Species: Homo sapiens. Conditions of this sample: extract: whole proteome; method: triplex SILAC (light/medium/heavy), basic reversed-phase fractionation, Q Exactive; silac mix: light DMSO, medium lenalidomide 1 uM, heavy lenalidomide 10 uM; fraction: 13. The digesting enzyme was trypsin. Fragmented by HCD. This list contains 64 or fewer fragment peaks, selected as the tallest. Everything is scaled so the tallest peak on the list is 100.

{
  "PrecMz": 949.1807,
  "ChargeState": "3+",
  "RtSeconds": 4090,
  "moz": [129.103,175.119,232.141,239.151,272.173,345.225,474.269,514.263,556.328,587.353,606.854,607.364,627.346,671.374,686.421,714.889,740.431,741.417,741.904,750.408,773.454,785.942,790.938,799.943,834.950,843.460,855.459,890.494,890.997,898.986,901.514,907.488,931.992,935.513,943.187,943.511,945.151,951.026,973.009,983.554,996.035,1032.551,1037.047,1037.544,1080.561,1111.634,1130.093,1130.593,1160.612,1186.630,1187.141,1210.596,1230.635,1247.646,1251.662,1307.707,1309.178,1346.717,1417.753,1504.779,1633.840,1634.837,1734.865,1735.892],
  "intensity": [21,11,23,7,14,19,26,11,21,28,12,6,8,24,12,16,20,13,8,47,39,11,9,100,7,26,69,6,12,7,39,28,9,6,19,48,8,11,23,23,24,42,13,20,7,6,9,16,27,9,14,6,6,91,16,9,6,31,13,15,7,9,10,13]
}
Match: VREELIDKKTESAVSQMQSVIELGR
How sure: firm
Other possibilities: n/a
Molecular formula: C120H209N35O42S
Protein: Isoleucine--tRNA ligase, cytoplasmic (IARS1, P41252)
Taxon: Homo sapiens
Order not shown by the fragments: V1-E4
Identified fragments: 175.119 = y_1 +R, 232.141 = y_2 +G, 345.225 = y_3 +L, 474.269 = y_4 +E, 587.353 = y_5 +I, 686.421 = y_6 +V, 773.454 = y_7 +S, 901.514 = y_8 +Q, 1032.551 = y_9 +M, 1160.612 = y_10 +Q, 1247.646 = y_11 +S, 1346.717 = y_12 +V, 1417.753 = y_13 +A, 1504.779 = y_14 +S, 1633.840 = y_15 +E, 1734.865 = y_16 +T, 931.992 = y_17^2 +K, 996.035 = y_18^2 +K, 514.263 = b_4, 627.346 = b_5 +L, 740.431 = b_6 +I, 855.459 = b_7 +D, 983.554 = b_8 +K, 556.328 = b_9^2 +K, 606.854 = b_10^2 +T, 671.374 = b_11^2 +E, 714.889 = b_12^2 +S, 750.408 = b_13^2 +A, 799.943 = b_14^2 +V, 843.460 = b_15^2 +S, 907.488 = b_16^2 +Q, 973.009 = b_17^2 +M, 1037.047 = b_18^2 +Q, 1080.561 = b_19^2 +S, 1130.093 = b_20^2 +V, 1186.630 = b_21^2 +I, 1307.707 = b_23^2 +EL, 239.151 = b_2-17, 790.938 = b_14-18^2, 834.950 = b_15-17^2, 1037.544 = b_18^2 M+1, 1130.593 = b_20^2 M+1, 1187.141 = b_21^2 M+1, 1634.837 = y_15 M+1